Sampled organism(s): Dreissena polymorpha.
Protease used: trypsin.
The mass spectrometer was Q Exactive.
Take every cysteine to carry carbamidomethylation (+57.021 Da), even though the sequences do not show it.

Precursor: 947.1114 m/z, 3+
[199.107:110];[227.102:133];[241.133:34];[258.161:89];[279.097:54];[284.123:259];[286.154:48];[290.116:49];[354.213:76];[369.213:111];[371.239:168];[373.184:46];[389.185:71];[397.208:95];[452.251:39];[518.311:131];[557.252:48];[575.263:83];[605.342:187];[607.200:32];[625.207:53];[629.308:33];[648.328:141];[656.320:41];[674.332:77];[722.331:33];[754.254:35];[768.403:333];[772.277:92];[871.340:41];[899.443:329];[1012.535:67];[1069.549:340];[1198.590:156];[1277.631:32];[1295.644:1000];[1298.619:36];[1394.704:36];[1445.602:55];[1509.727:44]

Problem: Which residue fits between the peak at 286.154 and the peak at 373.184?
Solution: It works out to 87.030, which fits serine (S) (residue mass 87.032).

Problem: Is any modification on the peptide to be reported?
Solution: Modifications to report: none.

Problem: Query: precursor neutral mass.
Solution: It comes to 2838.312 Da, via (m/z − 1.00728) × 3.

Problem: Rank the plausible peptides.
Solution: WVSMAVFSDGSYDVPEGLMYSFPVR 99%

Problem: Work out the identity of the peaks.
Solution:
internal PE-CO	199.107
internal PE	227.102
a(2)	258.161
internal YD	279.097
internal PEG	284.123
b(2)	286.154
internal SMA	290.116
y(3)-NH3	354.213
y(3)	371.239
b(3)	373.184
internal VSMA	389.185
internal PEGL	397.208
y(4)	518.311
b(5)-H2O	557.252
b(5)	575.263
y(5)	605.342
y(11)++	648.328
b(6)-H2O	656.320
b(6)	674.332
y(6)	768.403
y(7)	899.443
y(8)	1012.535
y(9)	1069.549
y(10)	1198.590
y(11)-H2O	1277.631
y(11)	1295.644
y(12)	1394.704
b(13)	1445.602
y(13)	1509.727

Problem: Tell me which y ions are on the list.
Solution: y3, y4, y5, y6, y7, y8, y9, y10, y11, y12 and y13.

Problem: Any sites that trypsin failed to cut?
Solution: Missed sites: 0.

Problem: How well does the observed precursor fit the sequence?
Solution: We calculate m/z 947.1084, so the error is +3.2 ppm.